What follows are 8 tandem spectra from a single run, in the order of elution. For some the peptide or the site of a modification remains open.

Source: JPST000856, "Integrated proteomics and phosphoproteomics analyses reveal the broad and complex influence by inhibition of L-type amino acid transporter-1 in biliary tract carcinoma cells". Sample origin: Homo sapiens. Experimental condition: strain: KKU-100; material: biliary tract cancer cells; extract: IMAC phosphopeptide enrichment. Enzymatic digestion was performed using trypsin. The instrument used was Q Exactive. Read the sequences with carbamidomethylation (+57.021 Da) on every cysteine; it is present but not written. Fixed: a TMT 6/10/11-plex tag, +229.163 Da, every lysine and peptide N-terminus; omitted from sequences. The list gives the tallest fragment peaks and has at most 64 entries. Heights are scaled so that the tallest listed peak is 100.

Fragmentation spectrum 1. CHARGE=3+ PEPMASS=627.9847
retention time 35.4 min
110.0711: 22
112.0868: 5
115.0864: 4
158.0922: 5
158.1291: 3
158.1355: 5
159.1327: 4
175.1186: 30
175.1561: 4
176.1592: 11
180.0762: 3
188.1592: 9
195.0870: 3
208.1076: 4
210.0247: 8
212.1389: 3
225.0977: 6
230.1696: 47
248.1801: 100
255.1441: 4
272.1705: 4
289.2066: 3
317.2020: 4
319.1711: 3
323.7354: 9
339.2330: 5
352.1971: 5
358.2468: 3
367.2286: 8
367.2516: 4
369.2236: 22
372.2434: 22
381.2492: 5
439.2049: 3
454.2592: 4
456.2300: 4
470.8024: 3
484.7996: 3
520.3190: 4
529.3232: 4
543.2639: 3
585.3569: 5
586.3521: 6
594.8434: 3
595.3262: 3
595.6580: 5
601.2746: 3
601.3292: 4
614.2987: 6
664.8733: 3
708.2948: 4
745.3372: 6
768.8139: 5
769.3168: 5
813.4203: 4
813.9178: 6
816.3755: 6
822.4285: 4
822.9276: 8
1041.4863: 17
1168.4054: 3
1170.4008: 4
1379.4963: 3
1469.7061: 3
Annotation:
175.1186  y(1)+
319.1711  y(3)+
456.2300  y(4)+
543.2639  y(5)+
614.2987  y(6)+
745.3372  y(7)+
816.3755  y(8)+
1041.4863  y(10)+
317.2020  b(1)+
158.0922  y(1)-NH3+
439.2049  y(4)-NH3+
372.2434  b(3)-H3PO4++
484.7996  b(5)-H3PO4++
520.3190  b(6)-H3PO4++
664.8733  b(9)-H3PO4++
289.2066  a(1)+
595.3262  prec-H3PO4+++
110.0711  imm(H)
112.0868  imm(R-NH3)
230.1696  tag ion
595.6580  prec-H3PO4+++ 13C
Suggested sequence: SKS(ph)PQAMASHGSR
Confidence in the match: very strong
Other candidates: n/a
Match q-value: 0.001 | Protein match: Protocadherin Fat 4 (FAT4, Q6V0I7) | Protein's organism: Homo sapiens | Residues whose order the peaks leave open: K2-S3, P4-Q5, G11-S12

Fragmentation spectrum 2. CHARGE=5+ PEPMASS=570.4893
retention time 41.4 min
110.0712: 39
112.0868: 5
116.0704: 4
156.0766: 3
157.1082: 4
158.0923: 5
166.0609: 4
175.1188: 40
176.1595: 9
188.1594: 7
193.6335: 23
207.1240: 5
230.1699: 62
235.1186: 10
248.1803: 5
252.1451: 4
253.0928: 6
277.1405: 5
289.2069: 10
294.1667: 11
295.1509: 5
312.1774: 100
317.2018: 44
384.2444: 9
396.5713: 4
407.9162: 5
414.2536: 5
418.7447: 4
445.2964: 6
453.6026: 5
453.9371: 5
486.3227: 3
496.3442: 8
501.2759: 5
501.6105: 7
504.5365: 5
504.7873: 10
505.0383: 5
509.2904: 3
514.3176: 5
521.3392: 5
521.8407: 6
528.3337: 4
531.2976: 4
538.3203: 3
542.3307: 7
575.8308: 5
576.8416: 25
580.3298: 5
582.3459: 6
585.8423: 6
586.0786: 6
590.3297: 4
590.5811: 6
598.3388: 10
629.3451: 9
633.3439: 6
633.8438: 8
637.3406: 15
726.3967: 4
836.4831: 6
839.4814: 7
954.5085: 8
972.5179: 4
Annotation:
175.1188  y(1)+
312.1774  y(2)+
637.3406  y(5)+
317.2018  b(1)+
414.2536  b(2)+
598.3388  b(4)+
726.3967  b(5)+
542.3307  b(6)++
157.1082  y(1)-H2O+
158.0923  y(1)-NH3+
294.1667  y(2)-H2O+
295.1509  y(2)-NH3+
575.8308  y(8)-H3PO4++
633.3439  y(9)-H3PO4++
580.3298  b(4)-H2O+
576.8416  b(7)-H3PO4++
289.2069  a(1)+
207.1240  PH-CO internal
235.1186  PH internal
253.0928  HD internal
445.2964  SK internal
486.3227  QK internal
110.0712  imm(H)
112.0868  imm(R-NH3)
230.1699  tag ion
633.8438  y(9)-H3PO4++ 13C
Suggested sequence: SPPSQKS(ph)PHDSKS(ph)PLDHR with an M+1 precursor
Confidence in the match: moderate
Other candidates: SPPSQKS(ph)PHDS(ph)KSPLDHR with an M+1 precursor - very weak
Localization is not certain.
Protein match: Chromodomain-helicase-DNA-binding protein 2 (CHD2, O14647) | Protein's organism: Homo sapiens

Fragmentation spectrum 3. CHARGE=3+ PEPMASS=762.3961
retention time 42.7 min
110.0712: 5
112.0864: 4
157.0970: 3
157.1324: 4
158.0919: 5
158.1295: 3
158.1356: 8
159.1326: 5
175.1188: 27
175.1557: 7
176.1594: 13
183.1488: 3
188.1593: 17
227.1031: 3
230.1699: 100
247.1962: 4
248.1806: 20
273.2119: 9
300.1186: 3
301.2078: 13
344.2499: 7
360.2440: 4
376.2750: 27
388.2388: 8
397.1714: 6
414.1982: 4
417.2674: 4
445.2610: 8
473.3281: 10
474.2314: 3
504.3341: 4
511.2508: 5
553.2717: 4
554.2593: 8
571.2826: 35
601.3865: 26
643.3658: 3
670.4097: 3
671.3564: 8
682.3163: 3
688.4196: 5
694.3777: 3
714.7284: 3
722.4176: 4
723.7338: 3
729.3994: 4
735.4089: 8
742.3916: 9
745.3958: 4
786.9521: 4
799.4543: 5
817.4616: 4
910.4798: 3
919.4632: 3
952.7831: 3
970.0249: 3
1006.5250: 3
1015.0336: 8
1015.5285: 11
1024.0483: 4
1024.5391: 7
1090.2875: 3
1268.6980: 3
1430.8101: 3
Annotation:
376.2750  y(1)+
504.3341  y(2)+
601.3865  y(3)+
301.2078  b(1)+
388.2388  b(2)+
445.2610  b(3)+
671.3564  b(5)+
742.3916  b(6)+
694.3777  b(9)++
670.4097  y(4)-H3PO4+
799.4543  y(5)-H3PO4+
273.2119  a(1)+
360.2440  a(2)+
417.2674  a(3)+
643.3658  a(5)+
729.3994  prec-H3PO4+++
230.1699  tag ion
Suggested sequence: ASGPEACKQES(ph)PQK with an M+1 precursor
Confidence in the match: very strong
Other candidates: n/a
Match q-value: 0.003 | Protein match: Protein Daple (CCDC88C, Q9P219) | Protein's organism: Homo sapiens | Residues whose order the peaks leave open: P4-E5, C7-Q9, E10-S11

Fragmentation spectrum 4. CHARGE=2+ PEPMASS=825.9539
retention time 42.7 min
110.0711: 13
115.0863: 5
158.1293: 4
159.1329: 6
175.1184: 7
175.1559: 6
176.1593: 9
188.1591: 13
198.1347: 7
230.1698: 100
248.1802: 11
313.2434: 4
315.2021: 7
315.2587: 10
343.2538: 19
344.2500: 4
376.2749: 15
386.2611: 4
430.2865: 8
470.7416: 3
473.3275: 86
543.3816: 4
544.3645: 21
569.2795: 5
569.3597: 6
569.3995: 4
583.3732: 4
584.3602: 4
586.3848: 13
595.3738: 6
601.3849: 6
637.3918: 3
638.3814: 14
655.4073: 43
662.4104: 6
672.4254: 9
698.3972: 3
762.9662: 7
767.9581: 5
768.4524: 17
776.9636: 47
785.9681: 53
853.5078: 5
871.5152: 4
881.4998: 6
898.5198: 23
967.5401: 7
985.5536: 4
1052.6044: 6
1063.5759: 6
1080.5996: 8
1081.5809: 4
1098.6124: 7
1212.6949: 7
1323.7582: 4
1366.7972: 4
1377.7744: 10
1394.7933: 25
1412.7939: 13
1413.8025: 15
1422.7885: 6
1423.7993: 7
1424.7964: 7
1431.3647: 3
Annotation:
376.2749  y(1)+
473.3275  y(2)+
601.3849  y(3)+
672.4254  y(4)+
898.5198  y(6)+
343.2538  b(1)+
430.2865  b(2)+
586.3848  b(3)+
583.3732  y(3)-H2O+
584.3602  y(3)-NH3+
967.5401  y(7)-H3PO4+
569.3597  b(3)-NH3+
655.4073  b(4)-H3PO4+
881.4998  b(6)-H3PO4+
1080.5996  b(8)-H3PO4+
315.2587  a(1)+
776.9636  prec-H3PO4++
230.1698  tag ion
Suggested sequence: LSRS(ph)PEAQPK
Confidence in the match: very strong
Other candidates: n/a
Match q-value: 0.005 | Protein match: Double-stranded RNA-specific adenosine deaminase (ADAR, P55265) | Protein's organism: Homo sapiens | Residues whose order the peaks leave open: P5-E6

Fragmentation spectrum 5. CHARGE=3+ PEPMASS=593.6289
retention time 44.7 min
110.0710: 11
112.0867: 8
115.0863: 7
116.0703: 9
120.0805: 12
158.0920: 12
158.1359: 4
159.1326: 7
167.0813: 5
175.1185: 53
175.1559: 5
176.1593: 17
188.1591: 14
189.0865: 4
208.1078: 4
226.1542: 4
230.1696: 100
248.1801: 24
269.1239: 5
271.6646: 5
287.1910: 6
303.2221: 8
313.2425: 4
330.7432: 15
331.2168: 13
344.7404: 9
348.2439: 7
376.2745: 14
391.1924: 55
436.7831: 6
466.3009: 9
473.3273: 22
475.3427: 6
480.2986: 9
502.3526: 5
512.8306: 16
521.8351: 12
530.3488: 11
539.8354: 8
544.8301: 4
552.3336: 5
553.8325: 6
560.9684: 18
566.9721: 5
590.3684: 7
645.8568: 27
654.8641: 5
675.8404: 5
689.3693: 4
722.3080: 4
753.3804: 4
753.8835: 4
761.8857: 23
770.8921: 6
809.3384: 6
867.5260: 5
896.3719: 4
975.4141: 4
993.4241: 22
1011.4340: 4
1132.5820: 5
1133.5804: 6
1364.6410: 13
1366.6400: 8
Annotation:
175.1185  y(1)+
391.1924  y(3)+
331.2168  b(1)+
344.7404  b(2)++
436.7831  b(4)++
480.2986  b(5)++
553.8325  b(6)++
158.0920  y(1)-NH3+
722.3080  y(6)-H3PO4+
809.3384  y(7)-H3PO4+
896.3719  y(8)-H3PO4+
993.4241  y(9)-H3PO4+
675.8404  y(10)-H3PO4++
544.8301  b(6)-H2O++
645.8568  b(8)-H3PO4++
689.3693  b(9)-H3PO4++
303.2221  a(1)+
560.9684  prec-H3PO4+++
112.0867  imm(R-NH3)
120.0805  imm(F)
230.1696  tag ion
Suggested sequence: TKPSSFS(ph)DSER
Confidence in the match: very strong
Other candidates: n/a
Protein match: LEM domain-containing protein 2 (LEMD2, Q8NC56) | Protein's organism: Homo sapiens | Residues whose order the peaks leave open: P3-S4, S7-D8, S9-E10

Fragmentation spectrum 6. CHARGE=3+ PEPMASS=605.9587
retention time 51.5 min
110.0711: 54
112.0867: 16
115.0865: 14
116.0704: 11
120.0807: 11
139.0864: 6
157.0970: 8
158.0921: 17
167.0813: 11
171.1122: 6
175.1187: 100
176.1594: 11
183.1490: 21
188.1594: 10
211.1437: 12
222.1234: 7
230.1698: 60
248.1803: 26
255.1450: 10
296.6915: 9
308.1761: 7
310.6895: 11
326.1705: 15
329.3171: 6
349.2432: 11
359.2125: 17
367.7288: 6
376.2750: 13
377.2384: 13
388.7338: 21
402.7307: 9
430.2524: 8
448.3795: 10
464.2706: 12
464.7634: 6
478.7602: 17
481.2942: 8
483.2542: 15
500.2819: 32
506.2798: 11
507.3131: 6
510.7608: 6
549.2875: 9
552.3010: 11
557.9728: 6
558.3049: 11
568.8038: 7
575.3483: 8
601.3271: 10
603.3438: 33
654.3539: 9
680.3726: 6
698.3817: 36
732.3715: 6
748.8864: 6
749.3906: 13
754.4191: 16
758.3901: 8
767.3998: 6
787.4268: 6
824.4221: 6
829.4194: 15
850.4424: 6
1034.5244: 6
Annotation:
175.1187  y(1)+
500.2819  y(4)+
601.3271  y(5)+
698.3817  y(6)+
377.2384  b(1)+
464.2706  b(2)+
310.6895  b(3)++
359.2125  b(4)++
402.7307  b(5)++
158.0921  y(1)-NH3+
483.2542  y(4)-NH3+
680.3726  y(6)-H2O+
767.3998  y(7)-H3PO4+
603.3438  b(3)-NH3+
787.4268  b(5)-NH3+
510.7608  b(7)-H3PO4++
349.2432  a(1)+
326.1705  PLD internal
112.0867  imm(R-NH3)
120.0807  imm(F)
230.1698  tag ion
Suggested sequence: FSRPSM(ox)S(ph)PTPLDR
Confidence in the match: very strong
Other candidates: n/a
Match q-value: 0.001 | Protein match: Serine/arginine repetitive matrix protein 2 (SRRM2, Q9UQ35) | Protein's organism: Homo sapiens | Residues whose order the peaks leave open: M6-S7, P10-D12

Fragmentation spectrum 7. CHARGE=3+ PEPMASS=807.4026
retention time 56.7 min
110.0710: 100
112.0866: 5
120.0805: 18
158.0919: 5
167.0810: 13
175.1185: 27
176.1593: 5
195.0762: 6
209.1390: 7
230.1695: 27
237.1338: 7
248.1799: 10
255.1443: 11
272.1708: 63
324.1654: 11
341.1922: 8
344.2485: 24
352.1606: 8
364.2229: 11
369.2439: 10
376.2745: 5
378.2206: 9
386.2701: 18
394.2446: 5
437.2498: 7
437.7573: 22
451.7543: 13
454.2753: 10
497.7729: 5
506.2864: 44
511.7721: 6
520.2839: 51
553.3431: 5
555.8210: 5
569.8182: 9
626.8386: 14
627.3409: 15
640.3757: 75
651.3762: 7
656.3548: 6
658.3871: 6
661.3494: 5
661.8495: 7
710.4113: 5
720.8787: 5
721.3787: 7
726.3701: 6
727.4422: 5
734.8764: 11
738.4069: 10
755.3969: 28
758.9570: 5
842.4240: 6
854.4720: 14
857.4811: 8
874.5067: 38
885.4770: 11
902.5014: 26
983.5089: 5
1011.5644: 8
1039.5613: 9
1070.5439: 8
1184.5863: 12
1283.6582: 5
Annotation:
175.1185  y(1)+
272.1708  y(2)+
386.2701  b(1)+
378.2206  b(5)++
902.5014  b(6)+
451.7543  b(6)++
1039.5613  b(7)+
520.2839  b(7)++
569.8182  b(8)++
626.8386  b(9)++
734.8764  b(11)++
158.0919  y(1)-NH3+
255.1443  y(2)-NH3+
341.1922  y(3)-H2O+
454.2753  y(4)-H2O+
553.3431  y(5)-H2O+
640.3757  y(6)-H3PO4+
755.3969  y(7)-H3PO4+
854.4720  y(8)-H3PO4+
983.5089  y(9)-H3PO4+
1070.5439  y(10)-H3PO4+
1184.5863  y(11)-H3PO4+
1283.6582  y(12)-H3PO4+
651.3762  b(4)-NH3+
738.4069  b(5)-NH3+
885.4770  b(6)-NH3+
511.7721  b(7)-NH3++
661.3494  b(10)-H2O++
726.3701  b(11)-NH3++
874.5067  a(6)+
1011.5644  a(7)+
209.1390  HV-CO internal
237.1338  HV internal
110.0710  imm(H)
112.0866  imm(R-NH3)
120.0805  imm(F)
230.1695  tag ion
627.3409  b(9)++ 13C
661.8495  b(10)-H2O++ 13C
Suggested sequence: RPGQSFHVNSEVN(deam)S(ph)VLSPR
Confidence in the match: strong
Other candidates: n/a
Protein match: Pumilio homolog 1 (PUM1, Q14671) | Protein's organism: Homo sapiens | Residues whose order the peaks leave open: P2-S5, S10-E11, V12-S17

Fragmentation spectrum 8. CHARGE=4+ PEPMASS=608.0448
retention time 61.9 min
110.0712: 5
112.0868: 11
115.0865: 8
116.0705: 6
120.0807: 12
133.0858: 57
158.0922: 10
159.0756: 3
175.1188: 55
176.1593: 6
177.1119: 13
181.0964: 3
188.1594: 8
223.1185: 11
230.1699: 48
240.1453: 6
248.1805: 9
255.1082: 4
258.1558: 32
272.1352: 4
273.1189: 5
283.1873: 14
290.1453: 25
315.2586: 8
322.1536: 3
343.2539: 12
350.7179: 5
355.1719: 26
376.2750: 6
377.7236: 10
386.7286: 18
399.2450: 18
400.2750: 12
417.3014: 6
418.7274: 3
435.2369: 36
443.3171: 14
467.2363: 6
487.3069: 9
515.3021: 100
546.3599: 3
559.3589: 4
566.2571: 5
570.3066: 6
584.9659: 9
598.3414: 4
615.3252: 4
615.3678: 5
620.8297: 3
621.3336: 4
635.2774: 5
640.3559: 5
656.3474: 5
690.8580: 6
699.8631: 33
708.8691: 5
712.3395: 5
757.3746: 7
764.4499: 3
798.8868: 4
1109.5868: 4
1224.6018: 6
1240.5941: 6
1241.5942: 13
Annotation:
175.1188  y(1)+
290.1453  y(2)+
566.2571  y(4)+
343.2539  b(1)+
400.2750  b(2)+
515.3021  b(3)+
158.0922  y(1)-NH3+
272.1352  y(2)-H2O+
273.1189  y(2)-NH3+
635.2774  y(5)-H3PO4+
570.3066  y(7)-H3PO4++
620.8297  y(8)-H3PO4++
656.3474  y(9)-H3PO4++
699.8631  y(10)-H3PO4++
598.3414  b(4)-CH4SO+
315.2586  a(1)+
487.3069  a(3)+
112.0868  imm(R-NH3)
120.0807  imm(F)
230.1699  tag ion
621.3336  y(8)-H3PO4++ 13C
Suggested sequence: LGDM(ox)RNSATFKS(ph)FEDR with an M+1 precursor
Confidence in the match: strong
Other candidates: n/a
Protein match: Tumor protein D54 (TPD52L2, O43399) | Protein's organism: Homo sapiens | Residues whose order the peaks leave open: M4-S12, F13-E14